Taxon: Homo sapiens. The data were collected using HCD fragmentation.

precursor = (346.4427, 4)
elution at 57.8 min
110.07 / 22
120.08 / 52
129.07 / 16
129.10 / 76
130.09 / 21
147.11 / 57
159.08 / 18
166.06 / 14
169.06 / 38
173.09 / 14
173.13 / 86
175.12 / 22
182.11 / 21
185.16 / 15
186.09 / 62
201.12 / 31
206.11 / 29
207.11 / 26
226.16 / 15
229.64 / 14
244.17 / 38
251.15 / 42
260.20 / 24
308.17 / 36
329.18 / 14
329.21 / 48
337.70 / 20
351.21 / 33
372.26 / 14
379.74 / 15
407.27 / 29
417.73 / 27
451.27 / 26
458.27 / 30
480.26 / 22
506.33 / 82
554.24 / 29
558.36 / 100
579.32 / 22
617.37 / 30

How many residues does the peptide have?
13 residues in total.

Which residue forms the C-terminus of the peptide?
Lysine, i.e. K.

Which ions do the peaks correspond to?
- y1 +K, 147.11
- y2 +P, 244.17
- y3 +K, 372.26
- y5 +SV, 558.36
- y7++ +SI, 379.74
- b2 +IH, 251.15
- b3 +G, 308.17
- b5 +MD, 554.24
- y1-H2O, 129.10
- y1-NH3, 130.09
- y2-H2O, 226.16
- immonium H, 110.07

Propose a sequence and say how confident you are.
  IHGMDASISVKPK (confidence 99%)

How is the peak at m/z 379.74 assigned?
For m/z 379.74, the assignment is y7++: the last 7 residues (SISVKPK), charge 2+.